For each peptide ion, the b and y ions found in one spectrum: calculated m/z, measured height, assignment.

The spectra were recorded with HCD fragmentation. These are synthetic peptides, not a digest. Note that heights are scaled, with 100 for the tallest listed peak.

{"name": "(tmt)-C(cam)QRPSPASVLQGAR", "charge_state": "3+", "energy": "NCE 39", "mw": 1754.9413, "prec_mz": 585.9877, "peakList": {"175.119": [92, "y1+"],"246.156": [4, "y2+"],"303.178": [20, "y3+"],"337.684": [68, "b3++"],"386.210": [7, "b4++"],"390.201": [43, "b1+"],"429.726": [16, "b5++"],"431.236": [29, "y4+"],"449.759": [17, "y9++"],"478.253": [2, "b6++"],"513.771": [16, "b7++"],"518.259": [29, "b2+"],"541.801": [3, "y11++"],"544.320": [40, "y5+"],"557.287": [72, "b8++"],"606.821": [100, "b9++"],"619.852": [5, "y12++"],"643.389": [23, "y6+"],"663.364": [58, "b10++"],"674.361": [7, "b3+"],"683.881": [13, "y13++"],"727.393": [36, "b11++"],"730.421": [50, "y7+"],"755.904": [33, "b12++"],"791.422": [23, "b13++"],"898.510": [53, "y9+"],"985.543": [10, "y10+"],"1082.595": [46, "y11+"],"1113.567": [3, "b8+"],"1212.636": [3, "b9+"]}}

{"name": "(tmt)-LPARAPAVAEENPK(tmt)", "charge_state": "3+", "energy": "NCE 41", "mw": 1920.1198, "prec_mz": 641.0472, "peakList": {"237.168": [12, "y2++"],"334.226": [27, "b4++"],"343.254": [48, "b1+"],"369.745": [3, "b5++"],"376.276": [27, "y1+"],"418.271": [2, "b6++"],"453.790": [9, "b7++"],"473.328": [100, "y2+"],"503.324": [10, "b8++"],"511.344": [7, "b3+"],"538.843": [9, "b9++"],"587.371": [18, "y3+"],"603.364": [20, "b10++"],"667.885": [14, "b11++"],"716.414": [12, "y4+"],"724.907": [11, "b12++"],"738.482": [2, "b5+"],"789.944": [23, "y13++"],"845.457": [8, "y5+"],"906.572": [3, "b7+"],"916.494": [9, "y6+"],"1005.641": [2, "b8+"],"1015.562": [2, "y7+"],"1076.678": [2, "b9+"],"1183.652": [4, "y9+"],"1205.720": [3, "b10+"],"1254.689": [1, "y10+"],"1334.763": [3, "b11+"],"1448.806": [3, "b12+"]}}

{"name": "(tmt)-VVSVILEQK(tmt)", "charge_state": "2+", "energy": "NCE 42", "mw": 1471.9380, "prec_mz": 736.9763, "peakList": {"329.239": [100, "b1+"],"376.276": [66, "y1+"],"428.307": [48, "b2+"],"504.334": [42, "y2+"],"515.339": [74, "b3+"],"614.407": [58, "b4+"],"633.377": [27, "y3+"],"727.492": [42, "b5+"],"746.461": [29, "y4+"],"840.576": [15, "b6+"],"859.545": [18, "y5+"],"958.613": [4, "y6+"],"969.618": [9, "b7+"],"1045.646": [10, "y7+"],"1097.677": [2, "b8+"],"1144.714": [9, "y8+"]}}

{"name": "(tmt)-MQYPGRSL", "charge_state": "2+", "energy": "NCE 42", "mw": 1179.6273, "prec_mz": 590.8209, "peakList": {"132.102": [13, "y1+"],"219.134": [19, "y2+"],"361.211": [53, "b1+"],"375.235": [4, "y3+"],"432.257": [2, "y4+"],"481.758": [17, "b6++"],"489.269": [100, "b2+"],"525.274": [5, "b7++"],"529.309": [29, "y5+"],"652.333": [50, "b3+"],"692.373": [10, "y6+"],"749.385": [1, "b4+"],"806.407": [10, "b5+"],"820.431": [9, "y7+"]}}

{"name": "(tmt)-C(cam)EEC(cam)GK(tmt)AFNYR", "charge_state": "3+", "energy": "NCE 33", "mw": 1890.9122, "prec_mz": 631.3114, "peakList": {"175.119": [100, "y1+"],"338.182": [60, "y2+"],"390.201": [26, "b1+"],"452.225": [9, "y3+"],"514.298": [8, "y6++"],"519.243": [39, "b2+"],"542.809": [15, "y7++"],"611.802": [74, "b6++"],"622.824": [77, "y8++"],"647.320": [90, "b7++"],"648.286": [43, "b3+"],"670.331": [15, "y5+"],"687.345": [37, "y9++"],"720.854": [49, "b8++"],"751.867": [23, "y10++"],"777.876": [95, "b9++"],"808.317": [7, "b4+"],"859.408": [70, "b10++"]}}

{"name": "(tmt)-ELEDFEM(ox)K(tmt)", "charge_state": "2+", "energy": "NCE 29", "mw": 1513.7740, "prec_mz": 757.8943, "peakList": {"359.213": [43, "b1+"],"376.276": [32, "y1+"],"472.297": [27, "b2+"],"523.311": [15, "y2+"],"601.339": [25, "b3+"],"652.354": [7, "y3+"],"716.366": [100, "b4+"],"799.422": [59, "y4+"],"863.435": [7, "b5+"],"914.449": [17, "y5+"],"992.477": [35, "b6+"],"1043.492": [9, "y6+"],"1156.576": [24, "y7+"]}}

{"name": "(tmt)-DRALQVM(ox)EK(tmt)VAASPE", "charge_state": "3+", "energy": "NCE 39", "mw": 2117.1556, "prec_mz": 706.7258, "peakList": {"148.060": [5, "y1+"],"245.113": [100, "y2+"],"251.153": [8, "b2++"],"286.671": [3, "b3++"],"332.145": [11, "y3+"],"343.213": [4, "b4++"],"345.197": [10, "b1+"],"407.243": [15, "b5++"],"456.777": [5, "b6++"],"501.298": [3, "b2+"],"530.298": [2, "y8++"],"572.335": [2, "b3+"],"594.816": [1, "b8++"],"773.445": [2, "b9++"],"813.478": [5, "b5+"],"822.979": [1, "b10++"],"858.498": [2, "b11++"],"912.546": [2, "b6+"]}}

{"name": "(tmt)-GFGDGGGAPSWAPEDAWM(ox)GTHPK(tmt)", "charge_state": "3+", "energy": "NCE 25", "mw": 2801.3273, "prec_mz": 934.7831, "peakList": {"305.697": [14, "y3++"],"376.276": [14, "y1+"],"384.732": [11, "y5++"],"434.260": [2, "b2+"],"458.250": [11, "y6++"],"473.328": [100, "y2+"],"551.289": [16, "y7++"],"586.808": [30, "y8++"],"606.308": [27, "b4+"],"610.387": [16, "y3+"],"644.321": [10, "y9++"],"711.435": [4, "y4+"],"757.369": [85, "y11++"],"768.457": [24, "y5+"],"777.373": [6, "b7+"],"792.888": [20, "y12++"],"848.410": [82, "b8+"],"915.492": [11, "y6+"],"929.443": [48, "y14++"],"977.970": [24, "y15++"],"1032.495": [23, "b10+"],"1099.020": [13, "y19++"],"1101.571": [9, "y7+"],"1156.534": [9, "y20++"],"1165.510": [27, "b21++"],"1172.608": [5, "y8+"],"1218.574": [23, "b11+"],"1287.635": [6, "y9+"],"1289.611": [65, "b12+"],"1416.678": [3, "y10+"],"1513.731": [29, "y11+"],"1515.707": [10, "b14+"],"1584.768": [5, "y12+"],"1630.734": [7, "b15+"],"1701.771": [3, "b16+"]}}

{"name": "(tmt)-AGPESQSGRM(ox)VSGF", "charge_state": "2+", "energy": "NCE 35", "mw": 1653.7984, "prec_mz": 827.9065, "peakList": {"166.086": [17, "y1+"],"223.108": [12, "y2+"],"301.207": [100, "b1+"],"310.140": [16, "y3+"],"358.229": [59, "b2+"],"409.208": [3, "y4+"],"455.282": [3, "b3+"],"550.288": [64, "b9++"],"584.324": [69, "b4+"],"623.806": [9, "b10++"],"671.356": [28, "b5+"],"673.340": [7, "b11++"],"716.856": [5, "b12++"],"745.367": [7, "b13++"],"769.366": [3, "y7+"],"799.415": [52, "b6+"],"856.398": [5, "y8+"],"886.447": [26, "b7+"],"943.468": [21, "b8+"],"984.457": [2, "y9+"],"1071.489": [14, "y10+"],"1099.569": [5, "b9+"],"1297.584": [7, "y12+"],"1354.606": [14, "y13+"],"1432.705": [50, "b12+"]}}

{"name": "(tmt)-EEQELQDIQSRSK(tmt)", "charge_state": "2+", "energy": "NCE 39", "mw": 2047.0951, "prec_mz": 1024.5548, "peakList": {"359.213": [70, "b1+"],"376.276": [21, "y1+"],"463.308": [30, "y2+"],"474.295": [25, "y6++"],"488.255": [69, "b2+"],"531.809": [3, "y7++"],"595.838": [3, "y8++"],"616.314": [42, "b3+"],"619.409": [6, "y3+"],"652.380": [12, "y9++"],"706.441": [18, "y4+"],"716.901": [2, "y10++"],"745.357": [78, "b4+"],"780.931": [11, "y11++"],"793.405": [8, "b11++"],"834.500": [19, "y5+"],"836.921": [8, "b12++"],"845.452": [14, "y12++"],"858.441": [31, "b5+"],"947.584": [100, "y6+"],"986.499": [19, "b6+"],"1062.610": [19, "y7+"],"1101.526": [65, "b7+"],"1190.669": [19, "y8+"],"1214.610": [8, "b8+"],"1303.753": [18, "y9+"],"1342.669": [5, "b9+"],"1432.796": [7, "y10+"],"1560.854": [8, "y11+"],"1689.897": [6, "y12+"]}}

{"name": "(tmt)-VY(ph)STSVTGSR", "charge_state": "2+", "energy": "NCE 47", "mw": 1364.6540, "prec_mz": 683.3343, "peakList": {"175.119": [100, "y1+"],"262.151": [19, "y2+"],"319.172": [30, "y3+"],"329.239": [61, "b1+"],"420.220": [31, "y4+"],"519.289": [13, "y5+"],"572.268": [27, "b2+"],"606.321": [15, "y6+"],"659.300": [17, "b3+"],"707.368": [8, "y7+"],"760.348": [12, "b4+"],"794.400": [9, "y8+"],"847.380": [7, "b5+"],"946.448": [1, "b6+"],"1037.430": [3, "y9+"]}}

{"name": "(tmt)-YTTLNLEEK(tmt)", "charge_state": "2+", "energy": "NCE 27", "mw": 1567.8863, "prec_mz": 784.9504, "peakList": {"376.276": [76, "y1+"],"393.234": [100, "b1+"],"494.281": [47, "b2+"],"505.318": [65, "y2+"],"595.329": [41, "b3+"],"634.361": [41, "y3+"],"708.413": [47, "b4+"],"747.445": [35, "y4+"],"822.456": [41, "b5+"],"861.488": [53, "y5+"],"935.540": [35, "b6+"],"974.572": [29, "y6+"],"1064.583": [47, "b7+"],"1075.620": [41, "y7+"],"1176.667": [53, "y8+"],"1193.625": [29, "b8+"]}}

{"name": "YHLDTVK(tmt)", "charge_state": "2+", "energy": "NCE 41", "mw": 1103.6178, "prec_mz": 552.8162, "peakList": {"301.130": [100, "b2+"],"376.276": [44, "y1+"],"414.214": [11, "b3+"],"471.285": [4, "y6++"],"475.344": [13, "y2+"],"529.241": [1, "b4+"],"576.392": [30, "y3+"],"691.419": [29, "y4+"],"804.503": [24, "y5+"]}}

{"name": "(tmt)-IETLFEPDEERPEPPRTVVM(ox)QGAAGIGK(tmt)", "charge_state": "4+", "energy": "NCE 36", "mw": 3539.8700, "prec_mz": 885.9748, "peakList": {"343.254": [31, "b1+"],"376.276": [15, "y1+"],"433.297": [46, "y2+"],"472.297": [31, "b2+"],"546.381": [8, "y3+"],"573.345": [23, "b3+"],"603.403": [38, "y4+"],"674.440": [31, "y5+"],"686.429": [38, "b4+"],"703.732": [15, "y18+++"],"722.374": [8, "b16+++"],"745.477": [8, "y6+"],"746.746": [31, "y19+++"],"789.760": [46, "y20+++"],"794.906": [31, "b11++"],"802.498": [23, "y7+"],"833.497": [38, "b5+"],"860.453": [54, "y22+++"],"863.995": [38, "y15++"],"907.954": [62, "b13++"],"962.540": [100, "b6+"],"977.043": [31, "y17++"],"1023.867": [8, "y26+++"],"1066.882": [15, "y27+++"],"1174.619": [62, "b8+"],"1303.662": [15, "b9+"]}}